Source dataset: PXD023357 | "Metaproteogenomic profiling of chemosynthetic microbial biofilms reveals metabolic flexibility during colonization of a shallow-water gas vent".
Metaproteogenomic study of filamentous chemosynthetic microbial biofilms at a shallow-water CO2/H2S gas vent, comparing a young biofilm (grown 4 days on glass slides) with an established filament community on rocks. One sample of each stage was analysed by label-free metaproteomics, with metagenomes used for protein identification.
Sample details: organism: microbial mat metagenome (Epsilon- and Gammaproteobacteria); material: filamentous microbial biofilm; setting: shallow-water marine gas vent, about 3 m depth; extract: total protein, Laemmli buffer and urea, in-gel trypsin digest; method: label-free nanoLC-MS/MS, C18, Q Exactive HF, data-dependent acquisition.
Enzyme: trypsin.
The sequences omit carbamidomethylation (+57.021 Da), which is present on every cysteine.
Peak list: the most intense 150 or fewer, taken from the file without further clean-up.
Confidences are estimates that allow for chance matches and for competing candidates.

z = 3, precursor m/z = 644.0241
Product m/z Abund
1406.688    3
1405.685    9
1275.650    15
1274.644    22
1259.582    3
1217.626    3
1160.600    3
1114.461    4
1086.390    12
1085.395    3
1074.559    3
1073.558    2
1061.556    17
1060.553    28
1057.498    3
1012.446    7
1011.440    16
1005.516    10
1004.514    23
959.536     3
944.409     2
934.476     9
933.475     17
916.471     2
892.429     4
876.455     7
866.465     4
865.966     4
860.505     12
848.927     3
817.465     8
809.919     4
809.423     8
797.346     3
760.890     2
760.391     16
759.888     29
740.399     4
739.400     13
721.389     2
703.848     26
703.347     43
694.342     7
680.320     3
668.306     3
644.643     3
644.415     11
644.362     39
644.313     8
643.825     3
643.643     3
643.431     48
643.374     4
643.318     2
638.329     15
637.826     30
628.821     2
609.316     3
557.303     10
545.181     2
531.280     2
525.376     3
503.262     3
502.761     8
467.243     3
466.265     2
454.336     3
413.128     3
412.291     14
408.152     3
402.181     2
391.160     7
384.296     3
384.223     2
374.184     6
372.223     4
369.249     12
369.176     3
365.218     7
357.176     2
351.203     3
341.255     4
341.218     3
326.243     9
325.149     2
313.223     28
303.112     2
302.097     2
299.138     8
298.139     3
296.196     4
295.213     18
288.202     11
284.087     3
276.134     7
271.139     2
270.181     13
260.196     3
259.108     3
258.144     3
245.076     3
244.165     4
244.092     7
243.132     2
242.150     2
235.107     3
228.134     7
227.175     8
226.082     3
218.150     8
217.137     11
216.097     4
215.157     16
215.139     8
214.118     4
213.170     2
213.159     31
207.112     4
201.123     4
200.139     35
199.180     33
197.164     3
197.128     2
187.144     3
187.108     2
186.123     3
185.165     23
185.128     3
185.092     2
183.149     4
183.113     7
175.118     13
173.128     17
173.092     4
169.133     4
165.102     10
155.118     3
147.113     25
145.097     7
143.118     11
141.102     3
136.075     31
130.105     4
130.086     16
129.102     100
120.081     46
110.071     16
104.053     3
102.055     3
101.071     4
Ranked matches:
1) AKLVIMGGGVAGHTTATFAK	confident
PTMs: none; Mass error: -0.1 ppm; Intensity explained: 56%; Bonds covered: 15 of 19; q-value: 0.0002; Order not shown by the fragments: A1-K2, G9-V10, T14-A16
Identified fragments: immonium M at 104.05, immonium H at 110.07, immonium F at 120.08, y1-H2O at 129.10, y1-NH3 at 130.09, y1-H2O M+1 at 130.11, int TA-CO at 145.10, y1 at 147.11, int TA at 173.09, y3++ at 183.11, int LV-CO at 185.17, b2 at 200.14, y2-NH3 at 201.12, int LV at 213.16, int GGV at 214.12, y2 at 218.15, int GVA at 228.13, int GGGV at 271.14, b3-H2O at 295.21, b3-NH3 at 296.20, int MGGG at 303.11, b3 at 313.22, int LVI at 326.24, int KLV at 341.26, y3 at 365.22, a4 at 384.30, b4 at 412.29, int KLVI at 454.34, y4 at 466.27, y9++ at 467.24, y10++ at 502.76, y10++ M+1 at 503.26, b5 at 525.38, y13++ at 609.32, y14-H2O++ at 628.82, y14++ at 637.83, y14++ M+1 at 638.33, y15-H2O++ at 694.34, y15++ at 703.35, y15++ M+1 at 703.85, y7-H2O at 721.39, y7 at 739.40, y7 M+1 at 740.40, y16++ at 759.89, y16++ M+1 at 760.39, y16++ M+2 at 760.89, y17++ at 809.42, y17++ M+1 at 809.92, y18++ at 865.97, y18++ M+1 at 866.47, y8 at 876.46, y9 at 933.48, y9 M+1 at 934.48, y10 at 1004.51, y10 M+1 at 1005.52, y12 at 1160.60, y13 at 1217.63, y14 at 1274.64, y14 M+1 at 1275.65, y15 at 1405.69, y15 M+1 at 1406.69